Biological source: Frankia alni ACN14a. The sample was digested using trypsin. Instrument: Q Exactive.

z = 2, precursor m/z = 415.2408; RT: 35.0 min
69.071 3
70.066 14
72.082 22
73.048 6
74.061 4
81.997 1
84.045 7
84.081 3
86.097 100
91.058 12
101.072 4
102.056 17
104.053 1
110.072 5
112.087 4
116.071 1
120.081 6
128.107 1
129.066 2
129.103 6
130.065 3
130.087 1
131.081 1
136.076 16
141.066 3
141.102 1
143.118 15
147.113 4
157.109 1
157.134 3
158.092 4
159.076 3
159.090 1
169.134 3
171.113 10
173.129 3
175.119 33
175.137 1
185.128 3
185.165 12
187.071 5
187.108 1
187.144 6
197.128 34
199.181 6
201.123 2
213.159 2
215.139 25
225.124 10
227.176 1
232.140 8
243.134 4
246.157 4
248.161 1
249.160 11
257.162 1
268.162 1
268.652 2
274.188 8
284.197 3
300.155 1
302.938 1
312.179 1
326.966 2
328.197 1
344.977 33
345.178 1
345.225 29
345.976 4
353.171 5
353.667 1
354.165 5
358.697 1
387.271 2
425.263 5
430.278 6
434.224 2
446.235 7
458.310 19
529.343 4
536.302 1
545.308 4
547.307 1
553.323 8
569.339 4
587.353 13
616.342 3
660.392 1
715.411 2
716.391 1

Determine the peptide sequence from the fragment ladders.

The precursor at m/z 415.2408 with charge 2+ has a neutral mass of 828.467 Da.

y ions, from the C-terminus, starting at water plus a proton (19.018):
y1 175.119: +156.101 = R
y2 274.188: +99.069 = V
y3 345.225: +71.037 = A
y4 458.310: +113.085 = L/I
y5 587.353: +129.043 = E
MH+ minus the last y ion: 242.12 = possibly E + L/I, or K + N, or N + Q

Putting the steps together: <gap 242.12>ELAVR. This is not a full sequence. L = Leu or Ile.

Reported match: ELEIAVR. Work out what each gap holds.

EL accounts for the 242.12 gap (calc. 242.127).
Its calculated mass is 828.471 Da, and the precursor gives 828.467.

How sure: confident
Peak annotations: 72.082 [imm. V], 84.045 [imm. E-H2O], 86.097 [imm. L/I], 102.056 [a1], 112.087 [imm. R-NH3], 157.109 [y1-H2O], 157.134 [internal IA-CO], 158.092 [y1-NH3], 175.119 [y1], 185.128 [internal IA], 215.139 [a2], 225.124 [b2-H2O], 243.134 [b2], 257.162 [y2-NH3], 274.188 [y2], 328.197 [y3-NH3], 345.225 [y3], 354.165 [b3-H2O], 458.310 [y4], 569.339 [y5-H2O], 587.353 [y5]
Likely also present: GILLADTK, 2+, precursor 415.75. Ions: 147.113 [y1], 171.113 [b2], 248.161 [y2], 284.197 [b3], 434.224 [y4], 547.307 [y5], 660.392 [y6]